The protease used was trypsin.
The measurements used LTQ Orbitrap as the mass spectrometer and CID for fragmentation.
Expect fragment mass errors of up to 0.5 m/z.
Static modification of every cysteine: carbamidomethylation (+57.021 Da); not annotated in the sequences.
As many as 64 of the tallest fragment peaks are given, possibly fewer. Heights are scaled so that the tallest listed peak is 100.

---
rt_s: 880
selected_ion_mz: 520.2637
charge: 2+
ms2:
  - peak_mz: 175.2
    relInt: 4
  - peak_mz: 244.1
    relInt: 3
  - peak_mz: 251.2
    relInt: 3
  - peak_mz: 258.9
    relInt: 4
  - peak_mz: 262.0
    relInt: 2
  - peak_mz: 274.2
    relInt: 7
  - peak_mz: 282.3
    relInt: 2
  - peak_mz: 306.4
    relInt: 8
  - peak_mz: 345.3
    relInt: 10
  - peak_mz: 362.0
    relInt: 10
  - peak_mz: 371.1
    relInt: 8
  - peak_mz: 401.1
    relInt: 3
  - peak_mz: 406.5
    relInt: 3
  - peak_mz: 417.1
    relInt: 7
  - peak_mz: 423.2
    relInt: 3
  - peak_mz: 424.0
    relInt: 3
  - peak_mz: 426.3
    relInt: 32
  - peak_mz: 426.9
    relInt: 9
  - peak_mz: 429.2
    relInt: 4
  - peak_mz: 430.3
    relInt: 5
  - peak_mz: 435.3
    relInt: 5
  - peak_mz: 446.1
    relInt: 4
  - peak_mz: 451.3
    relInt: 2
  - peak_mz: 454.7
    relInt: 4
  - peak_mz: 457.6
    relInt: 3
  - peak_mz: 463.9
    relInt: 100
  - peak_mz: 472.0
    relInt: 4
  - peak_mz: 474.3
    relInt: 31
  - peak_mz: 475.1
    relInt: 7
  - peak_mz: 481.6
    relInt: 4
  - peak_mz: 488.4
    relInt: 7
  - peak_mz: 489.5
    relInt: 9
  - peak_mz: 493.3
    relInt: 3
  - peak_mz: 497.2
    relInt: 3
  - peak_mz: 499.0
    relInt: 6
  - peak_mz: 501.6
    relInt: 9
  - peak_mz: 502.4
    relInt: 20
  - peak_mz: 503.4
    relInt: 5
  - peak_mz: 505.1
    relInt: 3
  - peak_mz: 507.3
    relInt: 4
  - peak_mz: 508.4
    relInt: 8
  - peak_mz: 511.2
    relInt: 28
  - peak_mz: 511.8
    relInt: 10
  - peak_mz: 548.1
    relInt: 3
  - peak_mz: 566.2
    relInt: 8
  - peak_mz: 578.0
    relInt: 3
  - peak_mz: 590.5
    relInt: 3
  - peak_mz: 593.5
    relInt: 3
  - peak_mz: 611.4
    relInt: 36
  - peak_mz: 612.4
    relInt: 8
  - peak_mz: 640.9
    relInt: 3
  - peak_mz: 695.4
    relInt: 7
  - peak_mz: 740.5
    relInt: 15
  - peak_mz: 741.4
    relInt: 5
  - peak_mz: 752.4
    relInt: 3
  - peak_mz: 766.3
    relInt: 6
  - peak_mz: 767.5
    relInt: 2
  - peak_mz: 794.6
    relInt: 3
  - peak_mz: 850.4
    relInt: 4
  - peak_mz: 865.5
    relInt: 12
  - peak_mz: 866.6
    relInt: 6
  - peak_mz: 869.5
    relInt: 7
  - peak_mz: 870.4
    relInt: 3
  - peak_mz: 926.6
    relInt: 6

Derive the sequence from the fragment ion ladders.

The precursor is at m/z 520.2637, its charge is 2+, and its neutral mass is 1038.513 Da.

Reading the y ions from the C-terminus, with water plus a proton (19.018) as the start:
y1 175.2: +156.2 = R
y2 274.2: +99.0 = V
y3 345.3: +71.1 = A
y4 474.3: +129.0 = E
y5 611.4: +137.1 = H
y6 740.5: +129.1 = E
y7 869.5: +129.0 = E
y8 926.6: +57.1 = G
From the final y ion to the whole peptide (MH+): 112.9 = L/I

Starting from a proton (1.007), the b series reads from the N-terminus:
b ion 429.2: +428.2 = a gap, not read here
b ion 695.4: +266.2 = a gap (could be E + H, in either order)
b ion 865.5: +170.1 = a gap (could be A + V, or G + L/I, in either order)
Going from the last b ion to the whole peptide (MH+ minus water): 156.0 = R

The peptide IGEEHEAVR is the match, with a theoretical mass of 1038.509 Da. Note that the steps do not separate L from I.

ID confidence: 0.99
Annotated peaks: 175.2 = y1+, 274.2 = y2+, 345.3 = y3+, 474.3 = y4+, 611.4 = y5+, 306.4 = y5++, 740.5 = y6+, 371.1 = y6++, 869.5 = y7+, 926.6 = y8+, 463.9 = y8++, 429.2 = b4+, 695.4 = b6+, 865.5 = b8+, 593.5 = y5-H2O+, 362.0 = y6-H2O++, 426.3 = y7-H2O++, 282.3 = b3-H2O+, 511.2 = p-H2O++, 475.1 = y4+ isotope, 612.4 = y5+ isotope, 741.4 = y6+ isotope, 866.6 = b8+ isotope, 870.4 = y7+ isotope